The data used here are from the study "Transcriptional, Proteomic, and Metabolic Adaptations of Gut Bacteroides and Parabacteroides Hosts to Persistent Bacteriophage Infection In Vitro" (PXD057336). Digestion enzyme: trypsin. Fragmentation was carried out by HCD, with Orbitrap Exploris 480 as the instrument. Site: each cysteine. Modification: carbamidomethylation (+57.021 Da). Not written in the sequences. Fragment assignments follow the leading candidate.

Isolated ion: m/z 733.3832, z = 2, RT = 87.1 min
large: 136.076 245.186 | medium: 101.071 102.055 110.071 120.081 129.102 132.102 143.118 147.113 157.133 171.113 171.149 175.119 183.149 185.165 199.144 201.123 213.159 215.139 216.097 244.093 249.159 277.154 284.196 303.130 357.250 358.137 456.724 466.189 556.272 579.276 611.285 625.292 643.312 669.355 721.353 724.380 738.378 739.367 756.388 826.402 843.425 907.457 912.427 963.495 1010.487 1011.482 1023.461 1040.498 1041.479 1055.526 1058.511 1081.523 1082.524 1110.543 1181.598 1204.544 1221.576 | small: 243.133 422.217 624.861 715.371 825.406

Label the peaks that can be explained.
132.102	y1 +I
245.186	y2 +I
199.144	b2 +VV
556.272	b5 +NNE
756.388	b7 +SI
843.425	b8 +S
1058.511	b10 +SQ
1221.576	b11 +Y
625.292	b6-H2O
738.378	b7-H2O
739.367	b7-NH3
825.406	b8-H2O
826.402	b8-NH3
1040.498	b10-H2O
1041.479	b10-NH3
1204.544	b11-NH3
171.149	a2
724.380	prec-H2O(2+)
201.123	internal-SI
216.097	internal-SQ
244.093	internal-NE
249.159	internal-YI-CO
277.154	internal-YI
303.130	internal-SSQ
358.137	internal-NNE
101.071	Imm-Q
102.055	Imm-E
136.076	Imm-Y

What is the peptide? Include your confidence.
VVNNESISSQYII
Estimated probability: 99%

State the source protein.
ribose-phosphate diphosphokinase (HMPREF2531_02219, A0A139LI78, Bacteroides intestinalis), residues 300 to 312; it is shared, with other genes numbering 2.